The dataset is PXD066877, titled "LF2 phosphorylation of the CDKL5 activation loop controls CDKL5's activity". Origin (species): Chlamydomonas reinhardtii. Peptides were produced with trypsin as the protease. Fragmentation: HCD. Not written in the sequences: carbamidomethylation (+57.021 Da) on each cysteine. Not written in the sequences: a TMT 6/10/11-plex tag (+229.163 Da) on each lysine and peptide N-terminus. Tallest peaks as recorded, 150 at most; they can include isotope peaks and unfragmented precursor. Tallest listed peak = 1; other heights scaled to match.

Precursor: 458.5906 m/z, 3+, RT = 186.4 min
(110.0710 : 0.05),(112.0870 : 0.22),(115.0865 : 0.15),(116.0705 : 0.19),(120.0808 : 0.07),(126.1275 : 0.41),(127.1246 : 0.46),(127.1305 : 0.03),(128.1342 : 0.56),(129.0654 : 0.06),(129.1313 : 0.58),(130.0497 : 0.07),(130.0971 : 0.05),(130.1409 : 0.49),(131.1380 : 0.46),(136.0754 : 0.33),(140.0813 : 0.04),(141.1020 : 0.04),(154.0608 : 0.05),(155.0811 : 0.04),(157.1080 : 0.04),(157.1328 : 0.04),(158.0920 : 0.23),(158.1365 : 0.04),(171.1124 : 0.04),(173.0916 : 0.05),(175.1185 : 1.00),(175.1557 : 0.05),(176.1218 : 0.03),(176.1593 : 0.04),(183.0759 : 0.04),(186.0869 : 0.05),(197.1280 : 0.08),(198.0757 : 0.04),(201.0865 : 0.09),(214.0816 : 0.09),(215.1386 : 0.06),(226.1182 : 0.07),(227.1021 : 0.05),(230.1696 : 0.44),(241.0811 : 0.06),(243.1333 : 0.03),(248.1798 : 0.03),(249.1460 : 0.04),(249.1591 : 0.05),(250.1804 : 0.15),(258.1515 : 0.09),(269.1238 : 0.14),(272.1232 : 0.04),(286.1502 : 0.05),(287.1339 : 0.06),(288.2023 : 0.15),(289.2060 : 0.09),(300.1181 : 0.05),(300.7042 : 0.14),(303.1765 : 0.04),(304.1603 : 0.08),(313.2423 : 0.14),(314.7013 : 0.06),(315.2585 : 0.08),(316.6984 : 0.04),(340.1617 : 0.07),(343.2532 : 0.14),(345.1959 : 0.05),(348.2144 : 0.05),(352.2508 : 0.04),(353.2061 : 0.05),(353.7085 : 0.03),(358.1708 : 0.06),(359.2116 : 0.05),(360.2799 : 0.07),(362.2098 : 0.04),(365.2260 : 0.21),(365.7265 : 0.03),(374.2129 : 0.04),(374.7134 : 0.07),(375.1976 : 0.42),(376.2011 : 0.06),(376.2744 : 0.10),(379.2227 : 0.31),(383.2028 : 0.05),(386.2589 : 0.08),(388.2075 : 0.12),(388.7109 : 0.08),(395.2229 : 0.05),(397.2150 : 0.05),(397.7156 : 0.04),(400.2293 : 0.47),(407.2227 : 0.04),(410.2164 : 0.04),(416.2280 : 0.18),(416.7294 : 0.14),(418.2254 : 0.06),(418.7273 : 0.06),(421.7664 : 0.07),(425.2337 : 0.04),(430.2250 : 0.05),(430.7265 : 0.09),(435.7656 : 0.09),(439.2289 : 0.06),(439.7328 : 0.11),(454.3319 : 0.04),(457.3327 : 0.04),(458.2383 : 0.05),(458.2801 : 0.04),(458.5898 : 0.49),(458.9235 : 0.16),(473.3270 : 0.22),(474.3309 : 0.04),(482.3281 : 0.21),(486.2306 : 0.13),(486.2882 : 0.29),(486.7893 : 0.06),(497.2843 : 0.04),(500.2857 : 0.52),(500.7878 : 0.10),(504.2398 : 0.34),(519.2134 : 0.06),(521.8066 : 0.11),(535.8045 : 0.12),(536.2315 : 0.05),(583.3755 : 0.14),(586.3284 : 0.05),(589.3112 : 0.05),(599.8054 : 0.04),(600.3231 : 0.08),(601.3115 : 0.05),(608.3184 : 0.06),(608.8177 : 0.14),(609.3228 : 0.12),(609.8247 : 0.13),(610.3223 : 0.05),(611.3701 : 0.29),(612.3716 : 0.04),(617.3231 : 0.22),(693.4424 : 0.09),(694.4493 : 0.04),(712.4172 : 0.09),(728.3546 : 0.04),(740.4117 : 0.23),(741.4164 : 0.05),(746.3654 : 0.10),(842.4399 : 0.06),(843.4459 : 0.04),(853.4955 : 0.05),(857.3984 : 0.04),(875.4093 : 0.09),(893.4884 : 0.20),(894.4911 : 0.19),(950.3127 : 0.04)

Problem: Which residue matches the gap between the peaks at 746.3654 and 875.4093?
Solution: Observed difference: 129.0439. Matching residue: glutamate (E). Residue mass: 129.0426.

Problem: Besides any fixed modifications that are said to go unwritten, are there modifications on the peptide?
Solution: No reportable modification.

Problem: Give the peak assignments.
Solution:
- immonium R-NH3, 112.0870
- tag reporter, 126.1275
- tag reporter, 127.1246
- tag reporter, 127.1305
- tag reporter, 128.1342
- tag reporter, 129.1313
- tag reporter, 130.1409
- tag reporter, 131.1380
- y(1)-H2O, 157.1080
- y(1)-NH3, 158.0920
- internal EA-CO, 173.0916
- y(1), 175.1185
- y(1) M+1, 176.1218
- internal EA-H2O, 183.0759
- internal EA, 201.0865
- internal EL-CO, 215.1386
- whole tag, 230.1696
- internal EL, 243.1333
- b(2)++, 250.1804
- y(2)-H2O, 286.1502
- y(2)-NH3, 287.1339
- y(2), 304.1603
- b(3)++, 314.7013
- a(1), 315.2585
- b(1), 343.2532
- y(3)-NH3, 358.1708
- y(3), 375.1976
- y(3) M+1, 376.2011
- b(4)++, 379.2227
- b(5)++, 435.7656
- p+++, 458.5898
- p+++ M+1, 458.9235
- b(2)-NH3, 482.3281
- y(4)-H2O, 486.2306
- b(6)++, 500.2857
- b(6)++ M+1, 500.7878
- y(4), 504.2398
- b(7)++, 535.8045
- b(8)++, 600.3231
- b(3)-NH3, 611.3701
- b(3)-NH3 M+1, 612.3716
- y(5), 617.3231
- y(6)-H2O, 728.3546
- b(4)-NH3, 740.4117
- b(4)-NH3 M+1, 741.4164
- y(6), 746.3654
- b(5)-NH3, 853.4955
- y(7)-H2O, 857.3984
- y(7), 875.4093

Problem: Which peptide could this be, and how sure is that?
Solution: IREELEAER
Confidence in the match: 99%

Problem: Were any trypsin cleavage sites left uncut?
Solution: Cleavage did not occur after R2; the total is 1.

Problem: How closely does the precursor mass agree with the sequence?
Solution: m/z (calc) = 458.5911; error = -1.0 ppm.

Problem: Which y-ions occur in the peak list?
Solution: y1, y2, y3, y4, y5, y6 and y7.